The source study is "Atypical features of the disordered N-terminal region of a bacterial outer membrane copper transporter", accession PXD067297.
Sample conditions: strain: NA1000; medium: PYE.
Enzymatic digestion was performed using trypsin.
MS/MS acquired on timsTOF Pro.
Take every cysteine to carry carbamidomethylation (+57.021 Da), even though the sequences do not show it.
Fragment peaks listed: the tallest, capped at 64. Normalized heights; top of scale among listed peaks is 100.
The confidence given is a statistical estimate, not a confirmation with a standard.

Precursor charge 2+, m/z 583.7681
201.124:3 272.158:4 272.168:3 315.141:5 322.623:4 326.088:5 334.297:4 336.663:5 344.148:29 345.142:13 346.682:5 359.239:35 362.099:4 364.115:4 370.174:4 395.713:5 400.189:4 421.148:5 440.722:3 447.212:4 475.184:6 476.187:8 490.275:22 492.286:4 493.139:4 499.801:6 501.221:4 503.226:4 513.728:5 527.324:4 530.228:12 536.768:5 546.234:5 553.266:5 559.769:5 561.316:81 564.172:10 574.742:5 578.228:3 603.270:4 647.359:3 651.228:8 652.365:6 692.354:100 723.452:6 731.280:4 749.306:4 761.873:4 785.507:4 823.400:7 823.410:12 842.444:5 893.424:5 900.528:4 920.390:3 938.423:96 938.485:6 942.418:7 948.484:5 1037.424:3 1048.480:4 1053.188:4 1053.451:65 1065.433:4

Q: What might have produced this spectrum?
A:
- IDDMMAMALR [confident]

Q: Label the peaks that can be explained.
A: 359.239 is y3 | 490.275 is y4 | 561.316 is y5 | 692.354 is y6 | 346.682 is y6²⁺ | 823.400 is y7 | 938.423 is y8 | 1053.451 is y9 | 344.148 is b3 | 475.184 is b4 | 201.124 is a2 | 362.099 is int. DDM | 493.139 is int. DDMM

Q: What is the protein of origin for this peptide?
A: Phosphoribosylaminoimidazole-succinocarboxamide synthase 1 (purC1, Q9A5F9), residues 149 to 158.

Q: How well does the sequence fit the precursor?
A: That is an error of -6.6 ppm, since the calculated m/z is 583.7720.

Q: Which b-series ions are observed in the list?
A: b3 and b4.

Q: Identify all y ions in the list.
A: y3, y4, y5, y6, y7, y8 and y9.